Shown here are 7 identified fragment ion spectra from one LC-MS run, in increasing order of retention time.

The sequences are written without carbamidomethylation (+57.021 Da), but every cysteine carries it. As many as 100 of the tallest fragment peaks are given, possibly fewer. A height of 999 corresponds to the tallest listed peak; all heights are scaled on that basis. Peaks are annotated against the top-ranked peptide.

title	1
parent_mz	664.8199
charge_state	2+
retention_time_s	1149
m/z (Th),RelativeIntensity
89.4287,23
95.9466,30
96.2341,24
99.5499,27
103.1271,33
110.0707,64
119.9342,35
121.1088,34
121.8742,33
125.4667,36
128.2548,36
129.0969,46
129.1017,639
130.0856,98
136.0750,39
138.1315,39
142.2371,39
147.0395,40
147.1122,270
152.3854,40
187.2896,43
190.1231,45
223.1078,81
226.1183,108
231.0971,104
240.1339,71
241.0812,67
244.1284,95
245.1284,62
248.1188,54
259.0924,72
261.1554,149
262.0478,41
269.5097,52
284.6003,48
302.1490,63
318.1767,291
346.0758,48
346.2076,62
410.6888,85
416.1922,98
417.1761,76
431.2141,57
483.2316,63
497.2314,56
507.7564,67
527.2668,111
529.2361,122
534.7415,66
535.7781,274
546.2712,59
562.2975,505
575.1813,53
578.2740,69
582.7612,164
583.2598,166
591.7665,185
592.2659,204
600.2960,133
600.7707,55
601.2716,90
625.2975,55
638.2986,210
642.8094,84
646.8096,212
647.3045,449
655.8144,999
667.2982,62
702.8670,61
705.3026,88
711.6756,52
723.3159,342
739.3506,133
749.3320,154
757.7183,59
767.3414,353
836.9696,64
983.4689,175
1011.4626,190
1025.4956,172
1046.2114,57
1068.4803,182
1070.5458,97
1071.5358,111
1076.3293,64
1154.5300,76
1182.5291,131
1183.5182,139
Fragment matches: 147.1122 is y_1, 261.1554 is y_2, 318.1767 is y_3, 562.2975 is y_5, 1070.5458 is y_10, 535.7781 is y_10(2+), 600.2960 is y_11(2+), 259.0924 is b_2, 529.2361 is b_5, 767.3414 is b_7, 1011.4626 is b_9, 1068.4803 is b_10, 534.7415 is b_10(2+), 1182.5291 is b_11, 591.7665 is b_11(2+), 129.1017 is y_1-18, 130.0856 is y_1-17, 244.1284 is y_2-17, 527.2668 is y_10-17(2+), 241.0812 is b_2-18, 749.3320 is b_7-18, 497.2314 is b_9-18(2+), 582.7612 is b_11-18(2+), 583.2598 is b_11-17(2+), 231.0971 is a_2, 739.3506 is a_7, 983.4689 is a_9, 1154.5300 is a_11, 655.8144 is p-18(2+), 245.1284 is int(PF), 302.1490 is int(PFG), 416.1922 is int(PFGN), 483.2316 is int(HTPF), 110.0707 is Imm-H, 592.2659 is b_11(2+) 13C
Candidates, best first:
  EEGGRHTPFGNK (almost certain, 99%)
Error: -1.3 ppm
Explained intensity: 62%
Source protein: Elongation factor Tu (tuf, A0A2G9IHV0)
Order not shown by the fragments: G3-R5, H6-T7, P8-F9

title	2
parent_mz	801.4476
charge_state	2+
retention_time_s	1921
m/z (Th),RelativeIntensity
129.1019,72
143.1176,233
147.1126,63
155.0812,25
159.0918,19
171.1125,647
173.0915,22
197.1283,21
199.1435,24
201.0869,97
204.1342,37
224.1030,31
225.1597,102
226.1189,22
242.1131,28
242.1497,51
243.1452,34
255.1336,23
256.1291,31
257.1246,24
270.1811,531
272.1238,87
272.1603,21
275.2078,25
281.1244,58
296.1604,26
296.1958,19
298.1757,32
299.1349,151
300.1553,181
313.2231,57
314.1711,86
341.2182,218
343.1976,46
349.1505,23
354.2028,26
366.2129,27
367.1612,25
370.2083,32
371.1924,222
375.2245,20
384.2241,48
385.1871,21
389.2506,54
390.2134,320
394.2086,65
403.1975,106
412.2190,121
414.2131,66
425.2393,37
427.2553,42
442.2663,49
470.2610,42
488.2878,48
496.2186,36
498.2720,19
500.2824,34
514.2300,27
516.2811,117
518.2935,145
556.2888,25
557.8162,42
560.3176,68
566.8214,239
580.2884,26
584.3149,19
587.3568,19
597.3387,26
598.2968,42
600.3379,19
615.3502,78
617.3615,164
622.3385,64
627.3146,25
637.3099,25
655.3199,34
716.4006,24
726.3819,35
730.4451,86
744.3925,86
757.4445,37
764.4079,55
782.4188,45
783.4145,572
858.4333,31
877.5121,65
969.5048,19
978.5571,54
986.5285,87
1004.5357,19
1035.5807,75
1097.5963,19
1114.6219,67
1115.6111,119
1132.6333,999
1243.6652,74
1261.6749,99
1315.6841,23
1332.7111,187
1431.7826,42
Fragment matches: 147.1126 is y_1, 275.2078 is y_2, 389.2506 is y_3, 518.2935 is y_4, 617.3615 is y_5, 730.4451 is y_6, 877.5121 is y_7, 978.5571 is y_8, 1035.5807 is y_9, 1132.6333 is y_10, 566.8214 is y_10(2+), 1261.6749 is y_11, 1332.7111 is y_12, 1431.7826 is y_13, 716.4006 is y_13(2+), 171.1125 is b_2, 270.1811 is b_3, 341.2182 is b_4, 470.2610 is b_5, 129.1019 is y_1-18, 500.2824 is y_4-18, 600.3379 is y_5-17, 1114.6219 is y_10-18, 1115.6111 is y_10-17, 557.8162 is y_10-18(2+), 1243.6652 is y_11-18, 622.3385 is y_11-18(2+), 1315.6841 is y_12-17, 143.1176 is a_2, 313.2231 is a_4, 442.2663 is a_5, 155.0812 is int(PG), 173.0915 is int(AE-28), 199.1435 is int(VV), 201.0869 is int(AE), 243.1452 is int(NK), 256.1291 is int(PGT), 300.1553 is int(VAE), 403.1975 is int(PGTF), 516.2811 is int(PGTFI), 615.3502 is int(PGTFIV)
Candidates, best first:
  AVVAEPGTFIVENKK (almost certain, 99%)
Error: -1.1 ppm
Explained intensity: 61%
Source protein: Methionyl-tRNA formyltransferase (fmt, A0A2M8M6T4)
Order not shown by the fragments: A1-V2

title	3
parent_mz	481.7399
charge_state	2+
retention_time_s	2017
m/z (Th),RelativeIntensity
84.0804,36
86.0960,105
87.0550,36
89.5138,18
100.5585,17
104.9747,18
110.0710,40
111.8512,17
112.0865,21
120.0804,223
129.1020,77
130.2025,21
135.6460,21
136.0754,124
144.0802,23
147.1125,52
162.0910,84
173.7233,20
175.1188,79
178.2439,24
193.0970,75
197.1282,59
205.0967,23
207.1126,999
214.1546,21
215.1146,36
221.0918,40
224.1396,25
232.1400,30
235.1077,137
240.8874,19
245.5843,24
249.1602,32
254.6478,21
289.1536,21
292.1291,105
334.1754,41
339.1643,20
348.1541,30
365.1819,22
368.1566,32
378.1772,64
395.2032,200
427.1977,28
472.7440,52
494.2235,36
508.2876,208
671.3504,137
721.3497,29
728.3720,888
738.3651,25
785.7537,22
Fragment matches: 175.1188 is y_1, 232.1400 is y_2, 395.2032 is y_3, 508.2876 is y_4, 254.6478 is y_4(2+), 671.3504 is y_5, 728.3720 is y_6, 235.1077 is b_2, 292.1291 is b_3, 215.1146 is y_2-17, 378.1772 is y_3-17, 207.1126 is a_2, 193.0970 is int(GY-28), 205.0967 is int(FG), 221.0918 is int(GY), 334.1754 is int(GYI), 86.0960 is Imm-L/I, 112.0865 is Imm-R-17, 120.0804 is Imm-F, 136.0754 is Imm-Y
Candidates, best first:
  SFGYIYGR (almost certain, 99%)
Error: -0.5 ppm
Explained intensity: 78%
Order not shown by the fragments: S1-F2

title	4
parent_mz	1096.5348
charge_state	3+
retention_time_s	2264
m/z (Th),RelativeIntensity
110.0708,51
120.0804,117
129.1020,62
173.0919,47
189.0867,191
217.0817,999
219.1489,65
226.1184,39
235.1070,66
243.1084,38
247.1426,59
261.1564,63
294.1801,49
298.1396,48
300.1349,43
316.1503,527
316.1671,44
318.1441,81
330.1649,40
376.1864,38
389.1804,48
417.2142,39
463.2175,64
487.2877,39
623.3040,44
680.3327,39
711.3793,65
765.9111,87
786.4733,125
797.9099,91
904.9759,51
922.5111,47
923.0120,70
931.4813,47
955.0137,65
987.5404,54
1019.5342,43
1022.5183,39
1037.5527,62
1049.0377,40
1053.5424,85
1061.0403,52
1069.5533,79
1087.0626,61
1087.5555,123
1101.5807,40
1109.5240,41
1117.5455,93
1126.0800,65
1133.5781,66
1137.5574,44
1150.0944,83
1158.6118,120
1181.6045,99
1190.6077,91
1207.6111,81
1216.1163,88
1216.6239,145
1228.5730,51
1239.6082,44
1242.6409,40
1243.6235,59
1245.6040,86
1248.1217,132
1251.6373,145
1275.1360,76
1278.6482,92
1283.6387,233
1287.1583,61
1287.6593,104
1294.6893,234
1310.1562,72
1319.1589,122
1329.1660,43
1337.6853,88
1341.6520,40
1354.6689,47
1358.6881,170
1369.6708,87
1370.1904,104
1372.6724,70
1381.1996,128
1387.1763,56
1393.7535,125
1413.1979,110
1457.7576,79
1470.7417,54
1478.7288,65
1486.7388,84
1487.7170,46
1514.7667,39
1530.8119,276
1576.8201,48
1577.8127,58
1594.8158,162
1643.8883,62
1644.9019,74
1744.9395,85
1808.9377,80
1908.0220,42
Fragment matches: 261.1564 is y_2, 931.4813 is y_8, 1117.5455 is y_10, 1245.6040 is y_11, 623.3040 is y_11(2+), 1358.6881 is y_12, 1457.7576 is y_13, 1594.8158 is y_14, 797.9099 is y_14(2+), 1808.9377 is y_16, 904.9759 is y_16(2+), 1908.0220 is y_17, 1069.5533 is y_19(2+), 1133.5781 is y_20(2+), 1190.6077 is y_21(2+), 1248.1217 is y_22(2+), 1283.6387 is y_23(2+), 1319.1589 is y_24(2+), 1369.6708 is y_25(2+), 1413.1979 is y_26(2+), 1486.7388 is y_27(2+), 217.0817 is b_2, 316.1503 is b_3, 463.2175 is b_4, 129.1020 is y_1-18, 711.3793 is y_7-64, 1053.5424 is y_10-64, 1228.5730 is y_11-17, 1294.6893 is y_12-64, 1341.6520 is y_12-17, 1393.7535 is y_13-64, 1530.8119 is y_14-64, 765.9111 is y_14-64(2+), 1744.9395 is y_16-64, 1037.5527 is y_19-64(2+), 1061.0403 is y_19-17(2+), 1101.5807 is y_20-64(2+), 1158.6118 is y_21-64(2+), 1181.6045 is y_21-18(2+), 1216.1163 is y_22-64(2+), 1239.6082 is y_22-17(2+), 1251.6373 is y_23-64(2+), 1275.1360 is y_23-17(2+), 1287.1583 is y_24-64(2+), 1310.1562 is y_24-18(2+), 1337.6853 is y_25-64(2+), 1381.1996 is y_26-64(2+), 298.1396 is b_3-18, 189.0867 is a_2, 173.0919 is int(TA), 219.1489 is int(VF-28), 235.1070 is int(FS), 243.1084 is int(NQ), 247.1426 is int(VF), 330.1649 is int(TEV), 376.1864 is int(EVF), 110.0708 is Imm-H, 120.0804 is Imm-F, 1216.6239 is y_22-64(2+) 13C, 1287.6593 is y_24-64(2+) 13C
Candidates, best first:
  SEVFSTAADNQTEVTIHVLQGERPM(ox)AAQNK (almost certain, 99%)
Error: -1.9 ppm
Explained intensity: 74%
Source protein: Chaperone protein DnaK (dnaK, A0A2G8I9B2)
Order not shown by the fragments: S1-E2, T12-E13, T15-I16, G21-E22, R23-Q28, N29-K30

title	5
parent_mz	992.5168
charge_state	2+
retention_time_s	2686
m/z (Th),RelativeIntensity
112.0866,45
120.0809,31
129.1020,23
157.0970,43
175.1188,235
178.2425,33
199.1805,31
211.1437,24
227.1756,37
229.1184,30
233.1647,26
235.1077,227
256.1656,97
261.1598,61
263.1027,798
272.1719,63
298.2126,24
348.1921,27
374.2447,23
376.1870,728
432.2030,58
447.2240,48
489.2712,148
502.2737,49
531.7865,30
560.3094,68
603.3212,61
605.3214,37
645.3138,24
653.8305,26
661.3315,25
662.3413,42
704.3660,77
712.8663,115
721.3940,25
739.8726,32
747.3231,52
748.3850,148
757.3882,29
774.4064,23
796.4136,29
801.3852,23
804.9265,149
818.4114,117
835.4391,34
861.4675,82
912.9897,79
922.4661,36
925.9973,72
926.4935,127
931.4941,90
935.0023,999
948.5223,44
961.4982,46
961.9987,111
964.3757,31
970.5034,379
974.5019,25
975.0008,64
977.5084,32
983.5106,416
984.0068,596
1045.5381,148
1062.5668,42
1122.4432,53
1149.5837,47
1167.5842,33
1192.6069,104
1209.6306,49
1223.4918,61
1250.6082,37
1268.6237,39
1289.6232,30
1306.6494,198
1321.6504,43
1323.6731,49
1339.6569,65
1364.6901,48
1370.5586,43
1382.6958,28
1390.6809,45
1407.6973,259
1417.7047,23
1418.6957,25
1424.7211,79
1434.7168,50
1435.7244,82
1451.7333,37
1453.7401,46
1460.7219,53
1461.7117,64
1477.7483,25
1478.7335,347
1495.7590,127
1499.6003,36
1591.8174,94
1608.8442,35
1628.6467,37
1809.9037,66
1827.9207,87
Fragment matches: 175.1188 is y_1, 721.3940 is y_6, 835.4391 is y_7, 948.5223 is y_8, 1062.5668 is y_9, 531.7865 is y_9(2+), 1209.6306 is y_10, 605.3214 is y_10(2+), 1323.6731 is y_11, 662.3413 is y_11(2+), 1424.7211 is y_12, 712.8663 is y_12(2+), 1495.7590 is y_13, 748.3850 is y_13(2+), 1608.8442 is y_14, 804.9265 is y_14(2+), 861.4675 is y_15(2+), 935.0023 is y_16(2+), 263.1027 is b_2, 376.1870 is b_3, 489.2712 is b_4, 560.3094 is b_5, 922.4661 is b_8, 1149.5837 is b_10, 1364.6901 is b_12, 1809.9037 is b_16, 502.2737 is y_4-17, 603.3212 is y_5-17, 704.3660 is y_6-17, 818.4114 is y_7-17, 931.4941 is y_8-17, 1045.5381 is y_9-17, 1192.6069 is y_10-17, 1306.6494 is y_11-17, 653.8305 is y_11-17(2+), 1407.6973 is y_12-17, 1477.7483 is y_13-18, 1478.7335 is y_13-17, 739.8726 is y_13-17(2+), 1591.8174 is y_14-17, 796.4136 is y_14-17(2+), 925.9973 is y_16-18(2+), 926.4935 is y_16-17(2+), 757.3882 is b_7-18, 235.1077 is a_2, 348.1921 is a_3, 983.5106 is p-18(2+), 984.0068 is p-17(2+), 199.1805 is int(LI-28), 227.1756 is int(LI), 233.1647 is int(FL-28), 261.1598 is int(FL), 298.2126 is int(LIA), 374.2447 is int(FLI), 112.0866 is Imm-R-17, 120.0809 is Imm-F
Candidates, best first:
  DFLIATNFNLNTTSTRR (almost certain, 99%)
Error: +0.8 ppm
Explained intensity: 77%
Order not shown by the fragments: T13-R16

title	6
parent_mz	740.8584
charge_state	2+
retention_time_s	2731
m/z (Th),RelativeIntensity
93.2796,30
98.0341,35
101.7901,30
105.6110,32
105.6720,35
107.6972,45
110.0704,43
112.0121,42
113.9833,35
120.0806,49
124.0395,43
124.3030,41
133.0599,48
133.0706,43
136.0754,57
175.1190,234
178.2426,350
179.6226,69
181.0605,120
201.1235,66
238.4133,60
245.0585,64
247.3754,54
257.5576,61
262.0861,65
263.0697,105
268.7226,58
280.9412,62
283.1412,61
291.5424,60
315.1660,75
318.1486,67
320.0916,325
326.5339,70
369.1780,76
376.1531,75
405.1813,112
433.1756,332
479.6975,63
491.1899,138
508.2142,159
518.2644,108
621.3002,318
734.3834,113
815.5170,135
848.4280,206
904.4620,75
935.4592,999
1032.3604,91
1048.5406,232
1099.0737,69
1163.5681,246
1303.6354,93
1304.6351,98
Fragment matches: 175.1190 is y_1, 734.3834 is y_6, 1048.5406 is y_9, 1163.5681 is y_10, 318.1486 is b_2, 433.1756 is b_3, 369.1780 is b_3-64, 405.1813 is a_3, 315.1660 is int(NLS)
Candidates, best first:
  (ac)-M(ox)KDNLSRTSNTR (highly likely, 90%)
Error: -5.2 ppm
Explained intensity: 23%
Source protein: Uncharacterized protein (CUB97_11490, A0A2M8M441)
Order not shown by the fragments: M1-K2, N4-S6, R7-T11

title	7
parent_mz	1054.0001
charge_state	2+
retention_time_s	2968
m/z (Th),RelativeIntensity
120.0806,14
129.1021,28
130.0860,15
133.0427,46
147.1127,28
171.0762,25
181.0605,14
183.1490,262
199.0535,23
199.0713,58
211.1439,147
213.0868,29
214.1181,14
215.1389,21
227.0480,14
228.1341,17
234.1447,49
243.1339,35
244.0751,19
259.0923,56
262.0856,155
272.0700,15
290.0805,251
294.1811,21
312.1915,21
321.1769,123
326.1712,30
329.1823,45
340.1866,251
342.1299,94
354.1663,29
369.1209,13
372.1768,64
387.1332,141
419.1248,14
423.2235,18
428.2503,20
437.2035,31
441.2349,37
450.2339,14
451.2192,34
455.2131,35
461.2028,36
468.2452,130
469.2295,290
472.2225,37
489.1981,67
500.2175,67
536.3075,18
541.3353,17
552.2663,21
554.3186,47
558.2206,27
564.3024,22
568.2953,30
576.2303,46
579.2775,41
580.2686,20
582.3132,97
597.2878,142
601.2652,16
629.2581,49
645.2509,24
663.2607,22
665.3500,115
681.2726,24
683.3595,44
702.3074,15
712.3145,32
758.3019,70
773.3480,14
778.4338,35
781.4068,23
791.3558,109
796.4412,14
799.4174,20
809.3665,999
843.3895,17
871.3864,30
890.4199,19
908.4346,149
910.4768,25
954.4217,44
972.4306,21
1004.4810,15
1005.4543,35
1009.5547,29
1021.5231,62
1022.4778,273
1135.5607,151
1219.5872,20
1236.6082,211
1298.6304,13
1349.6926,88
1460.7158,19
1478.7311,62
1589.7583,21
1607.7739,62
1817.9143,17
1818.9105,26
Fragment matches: 147.1127 is y_1, 234.1447 is y_2, 321.1769 is y_3, 468.2452 is y_4, 597.2878 is y_5, 712.3145 is y_6, 809.3665 is y_7, 908.4346 is y_8, 1022.4778 is y_9, 1135.5607 is y_10, 1236.6082 is y_11, 1349.6926 is y_12, 1478.7311 is y_13, 1607.7739 is y_14, 1817.9143 is y_16, 290.0805 is b_2, 387.1332 is b_3, 500.2175 is b_4, 629.2581 is b_5, 758.3019 is b_6, 871.3864 is b_7, 972.4306 is b_8, 1298.6304 is b_11, 129.1021 is y_1-18, 130.0860 is y_1-17, 450.2339 is y_4-18, 451.2192 is y_4-17, 579.2775 is y_5-18, 791.3558 is y_7-18, 890.4199 is y_8-18, 1005.4543 is y_9-17, 1219.5872 is y_11-17, 1460.7158 is y_13-18, 1589.7583 is y_14-18, 272.0700 is b_2-18, 369.1209 is b_3-18, 954.4217 is b_8-18, 133.0427 is a_1, 262.0856 is a_2, 472.2225 is a_4, 601.2652 is a_5, 843.3895 is a_7, 183.1490 is int(PI-28), 211.1439 is int(PI), 213.0868 is int(PD), 214.1181 is int(NV), 215.1389 is int(LT), 228.1341 is int(IN), 243.1339 is int(IE), 259.0923 is int(EE), 329.1823 is int(TIN), 340.1866 is int(EPI), 342.1299 is int(PDE), 354.1663 is int(IEE-18), 372.1768 is int(IEE), 428.2503 is int(TINV), 469.2295 is int(EPIE), 489.1981 is int(PDEF), 576.2303 is int(PDEFS), 582.3132 is int(PIEEL), 663.2607 is int(PDEFSS), 683.3595 is int(PIEELT), 120.0806 is Imm-F, 1818.9105 is y_16 13C
Candidates, best first:
  CEPIEELTINVPDEFSSK (almost certain, 99%)
Error: +1.4 ppm
Explained intensity: 85%
Order not shown by the fragments: C1-E2

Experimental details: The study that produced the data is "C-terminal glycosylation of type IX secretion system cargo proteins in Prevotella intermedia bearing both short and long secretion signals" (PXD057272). Sampled organism(s): Prevotella intermedia ATCC 25611 = DSM 20706. Proteolytic enzyme: trypsin. Mass spectrometer used: Orbitrap Fusion Lumos.